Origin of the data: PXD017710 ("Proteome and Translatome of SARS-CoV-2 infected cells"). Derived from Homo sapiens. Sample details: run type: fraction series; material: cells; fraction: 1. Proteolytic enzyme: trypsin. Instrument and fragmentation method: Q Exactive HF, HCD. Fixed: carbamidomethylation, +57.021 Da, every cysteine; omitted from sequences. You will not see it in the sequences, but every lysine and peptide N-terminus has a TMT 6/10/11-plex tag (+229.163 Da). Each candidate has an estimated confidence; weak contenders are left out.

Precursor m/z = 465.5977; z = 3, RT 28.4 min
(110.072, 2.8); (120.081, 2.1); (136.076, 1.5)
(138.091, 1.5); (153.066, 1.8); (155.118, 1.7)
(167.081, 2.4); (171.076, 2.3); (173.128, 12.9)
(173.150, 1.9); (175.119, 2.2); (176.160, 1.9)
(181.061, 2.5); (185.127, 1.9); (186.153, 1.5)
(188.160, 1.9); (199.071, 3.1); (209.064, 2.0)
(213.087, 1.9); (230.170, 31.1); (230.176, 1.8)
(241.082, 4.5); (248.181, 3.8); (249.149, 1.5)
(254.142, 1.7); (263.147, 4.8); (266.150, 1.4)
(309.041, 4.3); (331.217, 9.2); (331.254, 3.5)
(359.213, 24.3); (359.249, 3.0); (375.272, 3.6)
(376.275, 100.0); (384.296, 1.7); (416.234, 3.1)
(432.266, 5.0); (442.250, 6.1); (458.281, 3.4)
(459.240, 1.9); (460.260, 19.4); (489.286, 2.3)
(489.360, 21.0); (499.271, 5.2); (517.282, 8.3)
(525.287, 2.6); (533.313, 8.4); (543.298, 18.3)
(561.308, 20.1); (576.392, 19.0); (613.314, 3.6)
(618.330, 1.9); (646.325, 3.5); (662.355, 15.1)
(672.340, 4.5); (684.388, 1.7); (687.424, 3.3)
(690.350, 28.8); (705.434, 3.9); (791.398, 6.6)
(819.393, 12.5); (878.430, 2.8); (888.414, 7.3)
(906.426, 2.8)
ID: ETTEESIK (99%)
Modifications: only the fixed ones | Chemical formula: C54[13C]8H105N11[15N]2O22 | Error: +0.5 ppm | Share of listed intensity explained: 76% | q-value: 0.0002 | Taxon: Homo sapiens | Residues the ladder does not order: none
Annotated peaks: y1 = 376.275; cleaved tag = 230.170; b4 = 690.350; b1 = 359.213; y2 = 489.360; b3 = 561.308; b2 = 460.260; y3 = 576.392; b3-H2O = 543.298; a4 = 662.355; b5 = 819.393; a1 = 331.217; a3 = 533.313; b6-H2O = 888.414; a5 = 791.398; b2-H2O = 442.250; a2 = 432.266; b4-H2O = 672.340; y4 = 705.434; y4-H2O = 687.424; y1-NH3 = 359.249; b6 = 906.426; a6 = 878.430